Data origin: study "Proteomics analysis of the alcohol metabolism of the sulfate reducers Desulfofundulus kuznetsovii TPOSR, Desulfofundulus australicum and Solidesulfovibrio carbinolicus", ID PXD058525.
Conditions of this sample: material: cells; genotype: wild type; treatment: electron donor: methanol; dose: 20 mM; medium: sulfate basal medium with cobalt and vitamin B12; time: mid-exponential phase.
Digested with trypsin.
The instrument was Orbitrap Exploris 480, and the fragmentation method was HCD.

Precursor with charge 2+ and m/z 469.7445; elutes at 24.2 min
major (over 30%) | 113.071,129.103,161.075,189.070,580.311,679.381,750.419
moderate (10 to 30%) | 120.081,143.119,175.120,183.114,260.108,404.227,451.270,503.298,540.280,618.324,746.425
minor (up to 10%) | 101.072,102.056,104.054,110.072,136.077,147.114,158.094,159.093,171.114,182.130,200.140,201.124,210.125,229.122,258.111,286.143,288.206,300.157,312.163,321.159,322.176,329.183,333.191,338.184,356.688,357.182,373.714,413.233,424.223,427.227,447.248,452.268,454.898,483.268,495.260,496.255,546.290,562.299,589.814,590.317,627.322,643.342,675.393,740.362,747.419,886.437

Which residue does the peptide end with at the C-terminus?
Arginine, R.

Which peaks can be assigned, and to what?
750.42 y6
580.31 y4
679.38 y5
161.08 a2
189.07 b2
260.11 b3
143.12 internal AV-CO
175.12 y1
451.27 y3
321.16 y2-NH3
338.18 y2
136.08 imm Y
171.11 internal AV
229.12 internal VE
104.05 imm M
158.09 y1-NH3
562.30 y4-H2O
102.06 imm E
201.12 internal VE-CO
300.16 internal AVE

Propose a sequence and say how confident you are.
1. GMAVELYR - 99%
Probable second peptide in the scan: QVVDAFKDVASAR (3+, m/z 469.26): y3 333.19, y4 404.23, y5 503.30, y6 618.32, y7 746.43